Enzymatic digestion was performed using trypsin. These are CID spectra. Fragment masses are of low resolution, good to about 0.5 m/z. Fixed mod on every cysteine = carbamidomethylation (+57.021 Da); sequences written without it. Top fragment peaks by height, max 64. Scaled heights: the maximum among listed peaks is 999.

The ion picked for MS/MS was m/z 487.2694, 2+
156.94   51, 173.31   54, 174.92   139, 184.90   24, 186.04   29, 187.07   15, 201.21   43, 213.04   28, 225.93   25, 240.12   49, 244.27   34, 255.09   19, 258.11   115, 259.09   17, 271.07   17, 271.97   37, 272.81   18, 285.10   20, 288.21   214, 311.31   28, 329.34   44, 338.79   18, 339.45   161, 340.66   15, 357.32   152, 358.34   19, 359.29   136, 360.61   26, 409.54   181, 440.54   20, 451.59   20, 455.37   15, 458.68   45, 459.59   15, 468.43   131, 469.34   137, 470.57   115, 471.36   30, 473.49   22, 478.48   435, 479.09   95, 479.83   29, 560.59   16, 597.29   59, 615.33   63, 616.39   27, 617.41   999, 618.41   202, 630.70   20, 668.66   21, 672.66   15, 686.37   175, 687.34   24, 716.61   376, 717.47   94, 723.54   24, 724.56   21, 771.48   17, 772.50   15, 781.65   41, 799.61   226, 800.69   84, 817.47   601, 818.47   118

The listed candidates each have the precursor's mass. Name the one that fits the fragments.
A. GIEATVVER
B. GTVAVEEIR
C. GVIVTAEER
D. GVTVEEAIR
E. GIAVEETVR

Pick D, GVTVEEAIR. Matched b and y ions by option: 3 for A, 9 for B, 7 for C, 15 for D and 4 for E.

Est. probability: 99%
Ions assigned: 174.92 (y1+ +R), 288.21 (y2+ +I), 359.29 (y3+ +A), 617.41 (y5+ +EE), 716.61 (y6+ +V), 817.47 (y7+ +T), 409.54 (y7++), 258.11 (b3+ +GVT), 357.32 (b4+ +V), 615.33 (b6+ +EE), 686.37 (b7+ +A), 799.61 (b8+ +I), 240.12 (b3-H2O+), 468.43 (b5-H2O+), 597.29 (b6-H2O+), 329.34 (a4+), 478.48 (precursor-H2O++), 358.34 (b4+ isotope), 616.39 (b6+ isotope), 618.41 (y5+ isotope), 687.34 (b7+ isotope), 717.47 (y6+ isotope), 800.69 (b8+ isotope), 818.47 (y7+ isotope)